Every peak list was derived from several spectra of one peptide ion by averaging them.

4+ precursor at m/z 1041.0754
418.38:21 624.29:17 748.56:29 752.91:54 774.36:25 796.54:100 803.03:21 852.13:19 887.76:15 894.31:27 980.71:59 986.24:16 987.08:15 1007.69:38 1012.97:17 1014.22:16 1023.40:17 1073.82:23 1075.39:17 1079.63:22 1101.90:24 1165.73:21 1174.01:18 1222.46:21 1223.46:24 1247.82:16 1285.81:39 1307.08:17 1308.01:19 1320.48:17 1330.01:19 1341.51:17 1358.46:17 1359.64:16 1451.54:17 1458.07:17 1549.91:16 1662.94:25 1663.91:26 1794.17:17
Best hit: (itraq8)-ILVAC(cam)LTTTVDLLNQLPDTAISPC(cam)PAPYAPSLK(itraq8) [good, 90%]
Modified residues: an iTRAQ 8-plex tag on the N-terminus, carbamidomethylation on C5, carbamidomethylation on C24 and an iTRAQ 8-plex tag on K33; Bond coverage: 10 of 32; Order not shown by the fragments: L2-L12, L16-I21, P23-C24, P25-A26, P27-A29, P30-K33
Labelled peaks:
418.38 21 b1
624.29 17 ?
748.56 29 y4
752.91 54 y11^2+
774.36 25 ?
796.54 100 y12^2+
803.03 21 b12^2+
852.13 19 ?
887.76 15 ?
894.31 27 ?
980.71 59 b15^2+
986.24 16 ?
987.08 15 ?
1007.69 38 ?
1012.97 17 ?
1014.22 16 ?
1023.40 17 ?
1073.82 23 ?
1075.39 17 ?
1079.63 22 y7
1101.90 24 y18^2+
1165.73 21 y19^2+
1174.01 18 ?
1222.46 21 y20^2+
1223.46 24 ?
1247.82 16 y9
1285.81 39 b21^2+
1307.08 17 ?
1308.01 19 ?
1320.48 17 b22-H2O^2+
1330.01 19 ?
1341.51 17 ?
1358.46 17 ?
1359.64 16 ?
1451.54 17 ?
1458.07 17 b24^2+
1549.91 16 ?
1662.94 25 b28-H2O^2+
1663.91 26 ?
1794.17 17 ?

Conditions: The sample was prepared from Arabidopsis thaliana. Fragmentation | CID. Fragments were measured at unit resolution, so match them within 0.5 m/z.